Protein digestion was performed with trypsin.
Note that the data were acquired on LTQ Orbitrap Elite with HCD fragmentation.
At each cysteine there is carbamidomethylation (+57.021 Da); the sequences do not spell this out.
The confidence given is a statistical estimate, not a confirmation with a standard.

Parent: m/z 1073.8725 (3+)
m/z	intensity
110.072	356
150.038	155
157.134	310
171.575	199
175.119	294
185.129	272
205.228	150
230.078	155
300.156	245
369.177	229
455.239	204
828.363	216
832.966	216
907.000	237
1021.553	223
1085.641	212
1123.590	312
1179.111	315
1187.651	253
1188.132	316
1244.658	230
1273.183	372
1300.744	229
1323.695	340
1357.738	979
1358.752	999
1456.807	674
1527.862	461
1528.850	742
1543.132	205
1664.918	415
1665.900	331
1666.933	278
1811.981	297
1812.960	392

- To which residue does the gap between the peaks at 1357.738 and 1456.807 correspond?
  Subtraction gives 99.069, which matches the residue mass of valine (V) (99.068).

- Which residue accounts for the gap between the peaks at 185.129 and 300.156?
  The gap comes to 115.027. The residue that fits is aspartate (D), residue mass 115.027.

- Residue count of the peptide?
  A total of 32 residues.

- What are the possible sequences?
  LADNCTGLQ[Deamidated]GFMVFHAVGGGTGSGLGALLLER
Est. probability: 0.90

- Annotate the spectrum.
  110.072 is immonium H; 157.134 is a2; 175.119 is y1; 185.129 is b2; 230.078 is int(DN); 300.156 is b3; 828.363 is b8-NH3; 832.966 is y18++; 1021.553 is y21++; 1085.641 is y11; 1123.590 is y23++; 1179.111 is y24-H2O++; 1188.132 is y24++; 1244.658 is y25++; 1273.183 is y26++; 1300.744 is y14; 1323.695 is y27++; 1357.738 is y15; 1358.752 is y15 isotope; 1456.807 is y16; 1527.862 is y17; 1664.918 is y18; 1811.981 is y19

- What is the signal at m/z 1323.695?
  m/z 1323.695 = y27++; the last 27 residues (TGLQGFMVFHAVGGGTGSGLGALLLER), charge 2+.

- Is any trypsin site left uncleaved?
  Missed cleavages: none.

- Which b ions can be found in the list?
  b2 and b3.

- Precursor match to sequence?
  Theory gives m/z 1073.8690; the error is then +3.2 ppm.